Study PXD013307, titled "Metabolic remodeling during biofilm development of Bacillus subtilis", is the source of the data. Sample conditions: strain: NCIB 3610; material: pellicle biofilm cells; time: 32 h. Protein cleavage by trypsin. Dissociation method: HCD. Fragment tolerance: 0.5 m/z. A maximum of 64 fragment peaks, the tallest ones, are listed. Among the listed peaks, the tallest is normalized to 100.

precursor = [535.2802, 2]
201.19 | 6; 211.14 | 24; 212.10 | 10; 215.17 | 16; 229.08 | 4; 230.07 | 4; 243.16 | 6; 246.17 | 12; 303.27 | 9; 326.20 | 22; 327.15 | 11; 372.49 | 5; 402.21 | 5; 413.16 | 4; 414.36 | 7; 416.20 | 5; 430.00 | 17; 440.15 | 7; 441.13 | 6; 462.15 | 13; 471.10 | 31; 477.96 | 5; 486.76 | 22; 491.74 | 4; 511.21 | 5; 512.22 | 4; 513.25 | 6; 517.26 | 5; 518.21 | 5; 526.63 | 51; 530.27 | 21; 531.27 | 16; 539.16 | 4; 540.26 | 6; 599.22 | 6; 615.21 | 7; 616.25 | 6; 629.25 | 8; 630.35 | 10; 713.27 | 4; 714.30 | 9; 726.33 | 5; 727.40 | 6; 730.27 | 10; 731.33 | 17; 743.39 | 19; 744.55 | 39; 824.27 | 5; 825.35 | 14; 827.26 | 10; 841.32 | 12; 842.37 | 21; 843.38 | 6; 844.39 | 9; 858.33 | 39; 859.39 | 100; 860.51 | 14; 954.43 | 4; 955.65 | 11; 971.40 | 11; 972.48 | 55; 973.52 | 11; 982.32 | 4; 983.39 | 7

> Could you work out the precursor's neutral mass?
A neutral mass of 1068.546 Da follows from (m/z − 1.00728) × 2.

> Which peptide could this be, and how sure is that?
1. ELLDHSEVK (confidence 0.95)

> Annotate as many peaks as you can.
246.17 -> y2 +VK, 462.15 -> y4 +SE, 599.22 -> y5 +H, 714.30 -> y6 +D, 827.26 -> y7 +L, 414.36 -> y7++, 243.16 -> b2 +EL, 471.10 -> b4 +LD, 824.27 -> b7 +HSE, 229.08 -> y2-NH3, 215.17 -> a2, 526.63 -> precursor-H2O++